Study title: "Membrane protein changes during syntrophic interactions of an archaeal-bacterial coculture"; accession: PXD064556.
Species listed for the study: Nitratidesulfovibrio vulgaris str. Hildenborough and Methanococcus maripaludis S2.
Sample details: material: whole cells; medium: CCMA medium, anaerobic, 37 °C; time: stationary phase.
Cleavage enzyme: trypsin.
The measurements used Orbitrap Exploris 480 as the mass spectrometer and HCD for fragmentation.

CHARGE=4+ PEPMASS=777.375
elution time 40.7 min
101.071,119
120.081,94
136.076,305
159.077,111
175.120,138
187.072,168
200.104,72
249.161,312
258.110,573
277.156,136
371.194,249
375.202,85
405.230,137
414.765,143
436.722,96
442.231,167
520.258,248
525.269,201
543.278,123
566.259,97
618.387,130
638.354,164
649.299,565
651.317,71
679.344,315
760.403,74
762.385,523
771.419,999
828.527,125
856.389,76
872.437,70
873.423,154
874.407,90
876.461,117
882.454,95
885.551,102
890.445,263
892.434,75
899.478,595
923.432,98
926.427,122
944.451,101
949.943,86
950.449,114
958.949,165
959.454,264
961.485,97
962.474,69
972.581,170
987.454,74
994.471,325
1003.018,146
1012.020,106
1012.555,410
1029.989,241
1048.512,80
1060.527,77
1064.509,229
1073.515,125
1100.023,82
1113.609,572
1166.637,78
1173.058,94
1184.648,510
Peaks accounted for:
mz,ion
649.299,y5
762.385,y6
994.471,b18^2
249.161,a2
136.076,Imm-Y
959.454,a8
890.445,y7
520.258,y4
1029.989,b19^2
1064.509,b20-H2O^2
958.949,b17^2
873.423,y7-NH3
175.120,y1
405.230,y3
277.156,b2
1073.515,b20^2
101.071,Imm-Q
950.449,b17-H2O^2+i
944.451,y8-NH3
923.432,b16^2
961.485,y8
436.722,y7-H2O^2
1173.058,b22^2
949.943,b17-H2O^2
1100.023,b21-H2O^2
1048.512,y9
1060.527,y20^2
987.454,b8
872.437,y7-H2O
Best candidate: YLESDEHIMNLGREASAAASAQLEDMVR (0.90)
Modified residues: none; Backbone bonds with an ion: 13 of 27; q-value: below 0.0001; From protein: Ferrous iron transport protein B (feoB, Q728N2); Residues: 213-240; Order taken from the database: Y1-L2, E3-I8, M9-S16, M26-V27
Probably co-isolated: DAALATLQPWLEAR, 2+, precursor 777.93. Ions: b2 187.072, b3 258.110, b4 371.194, y3 375.202, b5 442.231, b6 543.278, y6 771.419, y7 899.478, y9 1113.609, y10 1184.648